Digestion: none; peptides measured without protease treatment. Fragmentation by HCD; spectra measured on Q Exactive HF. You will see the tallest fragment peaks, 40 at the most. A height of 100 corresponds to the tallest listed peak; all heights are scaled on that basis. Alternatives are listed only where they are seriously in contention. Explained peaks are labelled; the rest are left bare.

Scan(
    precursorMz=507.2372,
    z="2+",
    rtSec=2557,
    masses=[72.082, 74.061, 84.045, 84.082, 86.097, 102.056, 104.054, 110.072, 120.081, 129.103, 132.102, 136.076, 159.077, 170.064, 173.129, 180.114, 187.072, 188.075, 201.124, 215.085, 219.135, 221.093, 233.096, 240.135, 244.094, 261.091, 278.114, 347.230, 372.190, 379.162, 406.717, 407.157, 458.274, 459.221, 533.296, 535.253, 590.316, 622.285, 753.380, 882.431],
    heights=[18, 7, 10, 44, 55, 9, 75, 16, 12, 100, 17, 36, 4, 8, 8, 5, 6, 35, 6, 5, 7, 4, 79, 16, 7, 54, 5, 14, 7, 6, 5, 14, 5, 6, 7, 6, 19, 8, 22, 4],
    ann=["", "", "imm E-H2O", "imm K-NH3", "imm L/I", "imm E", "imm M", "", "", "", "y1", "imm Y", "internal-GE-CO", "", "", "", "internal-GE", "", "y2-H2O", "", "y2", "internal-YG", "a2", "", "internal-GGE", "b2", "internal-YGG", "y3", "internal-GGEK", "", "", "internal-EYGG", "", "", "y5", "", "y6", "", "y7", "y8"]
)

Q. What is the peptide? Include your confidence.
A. MEYGGEKSL (firm)

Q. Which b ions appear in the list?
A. b2.

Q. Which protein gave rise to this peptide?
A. Lymphokine-activated killer T-cell-originated protein kinase (PBK, Q96KB5), residues 115 to 123.

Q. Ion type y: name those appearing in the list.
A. y1, y2, y3, y5, y6, y7 and y8.